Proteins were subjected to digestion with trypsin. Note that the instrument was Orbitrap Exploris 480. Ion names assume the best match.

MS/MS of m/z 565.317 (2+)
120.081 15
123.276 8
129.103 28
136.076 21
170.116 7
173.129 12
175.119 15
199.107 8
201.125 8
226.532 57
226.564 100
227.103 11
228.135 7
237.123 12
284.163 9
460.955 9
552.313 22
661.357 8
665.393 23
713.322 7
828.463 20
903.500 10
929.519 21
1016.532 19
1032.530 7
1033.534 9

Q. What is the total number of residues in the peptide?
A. Number of residues: 9.

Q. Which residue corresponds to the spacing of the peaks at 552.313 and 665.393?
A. The step is 113.080; leucine or isoleucine (L/I) has residue mass 113.084 and matches it.

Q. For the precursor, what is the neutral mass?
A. Taking the proton mass 1.00728 off the m/z and then multiplying by 2 gives 1128.619 Da.

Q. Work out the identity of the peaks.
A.
175.119	y(1)
552.313	y(4)
665.393	y(5)
828.463	y(6)
929.519	y(7)
1016.532	y(8)
201.125	b(2)
284.163	b(3)-H2O
173.129	a(2)
136.076	imm. Y

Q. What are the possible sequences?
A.
1. LSTYLITYR, probability 0.99

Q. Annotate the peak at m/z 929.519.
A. The annotation at m/z 929.519 is y(7), which stands for the last 7 residues (TYLITYR), charge 1+.

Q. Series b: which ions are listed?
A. b2.